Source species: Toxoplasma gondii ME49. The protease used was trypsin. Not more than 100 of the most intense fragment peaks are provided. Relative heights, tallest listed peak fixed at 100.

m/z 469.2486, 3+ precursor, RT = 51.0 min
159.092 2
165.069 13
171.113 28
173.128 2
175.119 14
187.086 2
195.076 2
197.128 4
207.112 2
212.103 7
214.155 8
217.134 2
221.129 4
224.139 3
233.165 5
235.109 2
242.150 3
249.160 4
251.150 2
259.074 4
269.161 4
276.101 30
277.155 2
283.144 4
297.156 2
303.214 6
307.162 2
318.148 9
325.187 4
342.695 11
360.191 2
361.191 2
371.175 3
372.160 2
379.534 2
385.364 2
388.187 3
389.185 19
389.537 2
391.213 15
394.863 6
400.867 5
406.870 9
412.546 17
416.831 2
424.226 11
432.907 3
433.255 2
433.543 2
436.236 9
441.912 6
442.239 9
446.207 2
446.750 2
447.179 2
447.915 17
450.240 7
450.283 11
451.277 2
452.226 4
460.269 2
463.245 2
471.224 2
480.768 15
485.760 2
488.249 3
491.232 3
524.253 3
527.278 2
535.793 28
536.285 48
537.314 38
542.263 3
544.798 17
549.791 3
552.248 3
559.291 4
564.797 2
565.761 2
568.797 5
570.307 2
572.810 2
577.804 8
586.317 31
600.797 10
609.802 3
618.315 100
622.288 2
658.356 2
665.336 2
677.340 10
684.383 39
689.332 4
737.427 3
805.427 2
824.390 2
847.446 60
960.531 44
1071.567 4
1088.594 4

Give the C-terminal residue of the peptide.
R, arginine.

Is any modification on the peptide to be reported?
Yes, oxidation on M3.

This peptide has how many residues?
Its length is 11 residues.

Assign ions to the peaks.
175.119 y1 +R; 303.214 y2 +K; 450.283 y3 +F; 537.314 y4 +S; 269.161 y4 2+; 684.383 y5 +F; 342.695 y5 2+; 847.446 y6 +Y; 424.226 y6 2+; 960.531 y7 +L; 480.768 y7 2+; 1088.594 y8 +Q; 544.798 y8 2+; 618.315 y9 2+ +M(ox); 412.546 y9 3+; 450.240 y10 3+ +I; 171.113 b2 +GI; 318.148 b3 +M(ox); 446.207 b4 +Q; 559.291 b5 +L; 433.255 y3-NH3; 217.134 y3-NH3 2+; 1071.567 y8-NH3; 535.793 y8-H2O 2+; 536.285 y8-NH3 2+; 586.317 y9-CH4SO 2+; 609.802 y9-NH3 2+; 542.263 b5-NH3; 658.356 b6-CH4SO; 805.427 b7-CH4SO; 447.915 p-CH4SO 3+; 463.245 p-H2O 3+; 207.112 internal FS-CO; 214.155 internal QL-CO; 235.109 internal FS; 242.150 internal QL; 249.160 internal LY-CO; 276.101 internal M(ox)Q; 277.155 internal LY; 389.185 internal IM(ox)Q; 552.248 internal M(ox)QLY

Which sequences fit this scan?
GIM(ox)QLYFSFKR, probability 99%